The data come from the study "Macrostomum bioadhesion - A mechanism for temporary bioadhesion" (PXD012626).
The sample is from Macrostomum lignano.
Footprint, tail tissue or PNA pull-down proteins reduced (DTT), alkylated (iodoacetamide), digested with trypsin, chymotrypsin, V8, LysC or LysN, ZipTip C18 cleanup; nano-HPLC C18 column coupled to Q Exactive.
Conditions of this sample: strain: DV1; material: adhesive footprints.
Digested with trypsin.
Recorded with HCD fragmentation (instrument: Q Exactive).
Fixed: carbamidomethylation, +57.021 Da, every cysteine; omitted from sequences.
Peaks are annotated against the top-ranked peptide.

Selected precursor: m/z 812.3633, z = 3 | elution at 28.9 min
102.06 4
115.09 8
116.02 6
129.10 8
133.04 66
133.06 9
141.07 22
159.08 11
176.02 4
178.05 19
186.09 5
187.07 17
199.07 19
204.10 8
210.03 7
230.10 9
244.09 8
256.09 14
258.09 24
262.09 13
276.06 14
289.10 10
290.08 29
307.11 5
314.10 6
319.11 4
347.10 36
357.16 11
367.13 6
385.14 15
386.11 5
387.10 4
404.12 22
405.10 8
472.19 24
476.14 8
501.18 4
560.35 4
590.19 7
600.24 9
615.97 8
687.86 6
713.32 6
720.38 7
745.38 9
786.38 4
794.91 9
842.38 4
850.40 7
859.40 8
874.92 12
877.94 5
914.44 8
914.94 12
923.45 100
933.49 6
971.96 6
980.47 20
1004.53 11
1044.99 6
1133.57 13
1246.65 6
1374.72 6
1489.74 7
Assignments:
imm. E 102.06
y1-H2O+ 129.10
imm. C(cam) 133.04
a2+ 159.08
int(AN) 186.09
b2+ 187.07
int(PC-CO) 230.10
int(EN) 244.09
int(PC) 258.09
int(CE-CO) 262.09
int(DC) 276.06
int(CE) 290.08
a3+ 319.11
b3+ 347.10
int(PCV) 357.16
int(CEN-H2O) 386.11
int(CEN) 404.12
int(PCVD) 472.19
b4+ 476.14
int(CENP) 501.18
y4+ 560.35
b5+ 590.19
int(PCVDQ) 600.24
y11++ 687.86
y5+ 720.38
y12++ 745.38
y13++ 794.91
y14++ 874.92
y15-H2O++ 914.44
y15-NH3++ 914.94
y15++ 923.45
y7+ 933.49
y16-NH3++ 971.96
y16++ 980.47
y8+ 1004.53
y17++ 1044.99
y9+ 1133.57
y10+ 1246.65
y11+ 1374.72
y12+ 1489.74
Possible sequences:
1. ADCENPCVDQIEANVCRKEK, 99%
Mods: only the fixed ones | Chemical formula: C96H159N31O37S3 | Theoretical neutral mass: 2434.0675 Da | Intensity explained: 74% | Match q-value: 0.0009